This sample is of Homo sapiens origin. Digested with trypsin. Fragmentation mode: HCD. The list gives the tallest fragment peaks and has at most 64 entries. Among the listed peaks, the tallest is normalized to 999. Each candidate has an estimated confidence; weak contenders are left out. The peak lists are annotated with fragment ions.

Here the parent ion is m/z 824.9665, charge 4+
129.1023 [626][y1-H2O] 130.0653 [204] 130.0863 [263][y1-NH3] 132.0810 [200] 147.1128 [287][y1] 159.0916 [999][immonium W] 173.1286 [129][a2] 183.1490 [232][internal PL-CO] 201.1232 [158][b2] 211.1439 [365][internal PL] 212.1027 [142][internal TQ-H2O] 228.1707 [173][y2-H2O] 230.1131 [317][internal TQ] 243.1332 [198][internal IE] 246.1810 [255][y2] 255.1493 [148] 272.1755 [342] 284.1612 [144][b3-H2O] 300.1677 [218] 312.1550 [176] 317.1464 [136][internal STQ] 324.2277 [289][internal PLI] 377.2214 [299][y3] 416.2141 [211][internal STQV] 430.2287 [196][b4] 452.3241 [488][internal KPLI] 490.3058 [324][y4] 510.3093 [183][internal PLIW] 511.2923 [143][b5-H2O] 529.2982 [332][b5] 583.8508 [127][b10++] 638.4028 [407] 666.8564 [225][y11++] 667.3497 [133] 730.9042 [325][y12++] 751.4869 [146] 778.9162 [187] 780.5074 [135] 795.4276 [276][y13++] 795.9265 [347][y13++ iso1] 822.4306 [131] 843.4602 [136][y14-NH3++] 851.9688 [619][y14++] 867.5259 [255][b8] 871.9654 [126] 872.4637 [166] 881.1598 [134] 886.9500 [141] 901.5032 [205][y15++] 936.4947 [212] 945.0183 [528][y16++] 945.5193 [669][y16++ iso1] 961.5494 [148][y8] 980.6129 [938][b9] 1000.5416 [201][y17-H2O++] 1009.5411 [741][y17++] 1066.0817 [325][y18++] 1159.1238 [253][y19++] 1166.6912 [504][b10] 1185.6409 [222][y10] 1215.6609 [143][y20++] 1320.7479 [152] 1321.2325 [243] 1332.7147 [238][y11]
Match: LSTQVKPLIWIESVIEKFSHSRVEIMVK, 99%
Modified residues: none | Chemical formula: C152H250N38O41S | Theoretical neutral mass: 3295.8366 Da | Intensity explained: 80% | Bonds covered: 19 of 27 | Protein: AP-1 complex subunit mu-2 (AP1M2, Q9Y6Q5) | Protein positions: 269-296 | Organism: Homo sapiens | Order not fixed by the main ion series: L1-S2, T3-Q4, K6-L8, S19-H20, S21-E24